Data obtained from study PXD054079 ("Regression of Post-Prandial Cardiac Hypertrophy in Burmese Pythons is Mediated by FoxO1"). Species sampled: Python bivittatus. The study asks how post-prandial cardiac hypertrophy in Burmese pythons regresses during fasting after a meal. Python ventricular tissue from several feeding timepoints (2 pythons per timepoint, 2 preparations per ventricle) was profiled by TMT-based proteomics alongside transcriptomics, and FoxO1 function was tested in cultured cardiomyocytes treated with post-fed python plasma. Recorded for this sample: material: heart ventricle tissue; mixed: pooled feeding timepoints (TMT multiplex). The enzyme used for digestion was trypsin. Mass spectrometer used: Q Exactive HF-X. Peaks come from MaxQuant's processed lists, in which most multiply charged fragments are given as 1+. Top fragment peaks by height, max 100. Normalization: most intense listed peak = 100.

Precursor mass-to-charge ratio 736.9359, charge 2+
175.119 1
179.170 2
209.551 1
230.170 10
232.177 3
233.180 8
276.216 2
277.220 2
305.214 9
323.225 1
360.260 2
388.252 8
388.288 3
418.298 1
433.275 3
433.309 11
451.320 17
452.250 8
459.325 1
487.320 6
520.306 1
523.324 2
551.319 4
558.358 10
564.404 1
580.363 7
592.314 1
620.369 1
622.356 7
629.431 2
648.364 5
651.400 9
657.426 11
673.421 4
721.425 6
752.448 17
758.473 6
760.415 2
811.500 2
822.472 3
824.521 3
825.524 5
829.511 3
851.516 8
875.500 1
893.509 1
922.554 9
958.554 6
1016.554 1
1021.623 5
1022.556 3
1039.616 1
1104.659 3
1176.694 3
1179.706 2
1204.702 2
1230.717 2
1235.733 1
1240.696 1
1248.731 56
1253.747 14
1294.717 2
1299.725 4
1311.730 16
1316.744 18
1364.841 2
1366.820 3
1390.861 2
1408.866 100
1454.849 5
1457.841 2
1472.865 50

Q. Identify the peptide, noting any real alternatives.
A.
- (+304.21)-M(+15.99)VAVTAEK(+304.21) (prob. 0.99)

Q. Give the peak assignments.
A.
- 451.320: y1 +K(+304.21)
- 580.363: y2 +E
- 651.400: y3 +A
- 752.448: y4 +T
- 851.516: y5 +V
- 922.554: y6 +A
- 1021.623: y7 +V
- 452.250: b1 +(+304.21)-M(+15.99)
- 551.319: b2 +V
- 622.356: b3 +A
- 721.425: b4 +V
- 822.472: b5 +T
- 893.509: b6 +A
- 1022.556: b7 +E
- 433.309: y1-H2O
- 487.320: b2-CH4SO
- 558.358: b3-CH4SO
- 657.426: b4-CH4SO
- 758.473: b5-CH4SO
- 829.511: b6-CH4SO
- 875.500: b6-H2O
- 958.554: b7-CH4SO
- 523.324: a2
- 1472.865: prec
- 305.214: tag ion

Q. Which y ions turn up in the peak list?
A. y1, y2, y3, y4, y5, y6 and y7.